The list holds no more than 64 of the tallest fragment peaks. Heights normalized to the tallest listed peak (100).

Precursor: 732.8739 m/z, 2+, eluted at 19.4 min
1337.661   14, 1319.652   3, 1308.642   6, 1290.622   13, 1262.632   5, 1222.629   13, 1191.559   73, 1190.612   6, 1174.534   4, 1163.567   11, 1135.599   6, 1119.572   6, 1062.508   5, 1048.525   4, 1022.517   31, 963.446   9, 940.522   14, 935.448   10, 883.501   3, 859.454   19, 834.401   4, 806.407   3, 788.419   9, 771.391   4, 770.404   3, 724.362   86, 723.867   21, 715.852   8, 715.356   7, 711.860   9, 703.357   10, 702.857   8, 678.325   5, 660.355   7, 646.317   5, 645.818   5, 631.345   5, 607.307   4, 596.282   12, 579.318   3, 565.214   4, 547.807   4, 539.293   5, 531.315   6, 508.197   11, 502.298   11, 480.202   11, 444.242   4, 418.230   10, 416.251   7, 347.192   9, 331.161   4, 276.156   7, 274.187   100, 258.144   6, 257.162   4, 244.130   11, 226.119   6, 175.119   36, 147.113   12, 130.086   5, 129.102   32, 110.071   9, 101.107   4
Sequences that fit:
1. [-17.0265]-QAMGHGLREVEVR, very strong, 99%
Calculated mass: 1463.7303 Da
Precursor mass error: +2.0 ppm
Source protein: Small ribosomal subunit protein uS11 (rpsK, B2UNG4)
Position in protein: 127-139
Observed mass: 1463.733 Da
Annotated peaks:
m/z 110.071: imm(H)
m/z 175.119: y1
m/z 257.162: y2-NH3
m/z 274.187: y2
m/z 480.202: a5
m/z 502.298: y4
m/z 508.197: b5
m/z 539.293: y9-NH3²⁺
m/z 547.807: y9²⁺
m/z 565.214: b6
m/z 596.282: b11²⁺
m/z 631.345: y5
m/z 645.818: b12²⁺
m/z 646.317: b12²⁺ M+1
m/z 723.867: precursor-H2O²⁺
m/z 724.362: precursor-NH3²⁺
m/z 806.407: a8
m/z 834.401: b8
m/z 883.501: y7-NH3
m/z 935.448: a9
m/z 940.522: y8-NH3
m/z 963.446: b9
m/z 1062.508: b10
m/z 1163.567: a11
m/z 1174.534: b11-NH3
m/z 1191.559: b11
m/z 1262.632: a12
m/z 1290.622: b12

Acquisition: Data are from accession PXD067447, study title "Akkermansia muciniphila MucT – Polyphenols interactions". Derived from Akkermansia muciniphila ATCC BAA-835. Proteins were proteolysed with trypsin. Instrument used: Orbitrap Exploris 480. Fragmentation used: HCD.